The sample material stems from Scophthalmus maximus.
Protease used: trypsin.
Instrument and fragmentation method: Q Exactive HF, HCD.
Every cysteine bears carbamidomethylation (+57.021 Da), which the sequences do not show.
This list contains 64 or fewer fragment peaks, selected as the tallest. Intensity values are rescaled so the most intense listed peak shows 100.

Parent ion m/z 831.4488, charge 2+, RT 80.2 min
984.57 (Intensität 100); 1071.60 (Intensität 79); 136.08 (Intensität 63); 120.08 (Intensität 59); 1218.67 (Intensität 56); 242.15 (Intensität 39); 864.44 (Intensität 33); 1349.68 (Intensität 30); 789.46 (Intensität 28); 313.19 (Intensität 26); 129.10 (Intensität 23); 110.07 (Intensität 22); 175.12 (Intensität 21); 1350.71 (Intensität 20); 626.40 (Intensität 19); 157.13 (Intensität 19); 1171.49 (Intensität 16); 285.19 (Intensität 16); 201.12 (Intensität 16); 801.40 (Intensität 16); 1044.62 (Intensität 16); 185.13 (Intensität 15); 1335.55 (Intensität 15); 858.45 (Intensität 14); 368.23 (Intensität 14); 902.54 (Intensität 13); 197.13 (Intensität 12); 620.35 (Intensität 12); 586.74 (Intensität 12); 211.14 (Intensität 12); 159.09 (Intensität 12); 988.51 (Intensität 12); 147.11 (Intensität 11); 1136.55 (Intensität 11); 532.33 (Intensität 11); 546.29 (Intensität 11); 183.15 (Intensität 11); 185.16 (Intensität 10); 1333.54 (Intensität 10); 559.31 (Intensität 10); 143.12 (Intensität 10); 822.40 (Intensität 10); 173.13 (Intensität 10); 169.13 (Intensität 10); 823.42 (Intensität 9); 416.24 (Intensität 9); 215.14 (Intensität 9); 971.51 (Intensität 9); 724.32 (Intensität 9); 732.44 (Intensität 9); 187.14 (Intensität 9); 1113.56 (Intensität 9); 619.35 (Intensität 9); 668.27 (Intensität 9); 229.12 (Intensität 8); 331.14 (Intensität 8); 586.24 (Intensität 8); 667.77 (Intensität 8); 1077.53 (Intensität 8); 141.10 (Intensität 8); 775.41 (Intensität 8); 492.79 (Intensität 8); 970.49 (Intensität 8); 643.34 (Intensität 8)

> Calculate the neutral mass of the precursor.
Evaluating 2 × (m/z − 1.00728) gives 1660.883 Da.

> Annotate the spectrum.
120.08 -> imm. F, 157.13 -> a2, 175.12 -> y1, 183.15 -> internal PL-CO, 185.13 -> b2, 211.14 -> internal PL, 242.15 -> b3, 285.19 -> a4, 313.19 -> b4, 492.79 -> y9++, 626.40 -> y6, 984.57 -> y9, 1071.60 -> y10, 1218.67 -> y11

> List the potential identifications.
ALGAMFSPFNPLAGLR (prob. 99%)